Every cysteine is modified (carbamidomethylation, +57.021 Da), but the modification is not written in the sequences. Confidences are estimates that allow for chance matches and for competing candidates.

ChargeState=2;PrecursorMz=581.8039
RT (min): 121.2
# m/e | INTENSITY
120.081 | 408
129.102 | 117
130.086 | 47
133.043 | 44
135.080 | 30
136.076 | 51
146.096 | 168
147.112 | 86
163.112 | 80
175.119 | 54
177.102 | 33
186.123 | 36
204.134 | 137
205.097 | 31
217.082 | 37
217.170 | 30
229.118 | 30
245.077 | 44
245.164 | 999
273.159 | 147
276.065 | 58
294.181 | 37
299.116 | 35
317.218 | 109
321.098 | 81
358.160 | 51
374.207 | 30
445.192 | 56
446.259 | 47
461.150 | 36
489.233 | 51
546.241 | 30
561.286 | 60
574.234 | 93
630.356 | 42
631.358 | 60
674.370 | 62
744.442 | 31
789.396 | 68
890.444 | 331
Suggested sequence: [+26.0157]-FVTDIDELGK
Est. probability: 85%
Competing matches: other (prob. 15%)
Error: +1.3 ppm | Bonds covered: 8 of 9 | Taxon: Homo sapiens | Precursor neutral mass: 1161.593 Da | Stretches of unproven order: F1-V2
Fragment matches: {"147.112": "y1+", "204.134": "y2+", "317.218": "y3+", "446.259": "y4+", "561.286": "y5+", "674.370": "y6+", "789.396": "y7+", "890.444": "y8+", "273.159": "b2+", "374.207": "b3+", "489.233": "b4+", "129.102": "y1-H2O+", "130.086": "y1-NH3+", "186.123": "y2-H2O+", "146.096": "a1+", "245.164": "a2+", "217.082": "int TD", "229.118": "int DI", "245.077": "int DE", "358.160": "int IDE", "445.192": "int TDID", "120.081": "imm(F)"}

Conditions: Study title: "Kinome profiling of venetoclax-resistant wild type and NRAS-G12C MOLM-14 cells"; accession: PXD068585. The sample derives from Homo sapiens. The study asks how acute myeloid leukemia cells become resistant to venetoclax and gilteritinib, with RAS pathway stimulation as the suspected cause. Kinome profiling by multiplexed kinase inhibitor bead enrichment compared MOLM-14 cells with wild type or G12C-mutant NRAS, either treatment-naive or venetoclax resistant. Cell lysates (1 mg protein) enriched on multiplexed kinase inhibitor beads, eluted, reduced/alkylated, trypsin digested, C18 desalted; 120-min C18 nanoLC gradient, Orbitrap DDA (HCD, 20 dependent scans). Enzymatic digestion was performed using trypsin. Recorded with HCD fragmentation (instrument: Q Exactive HF).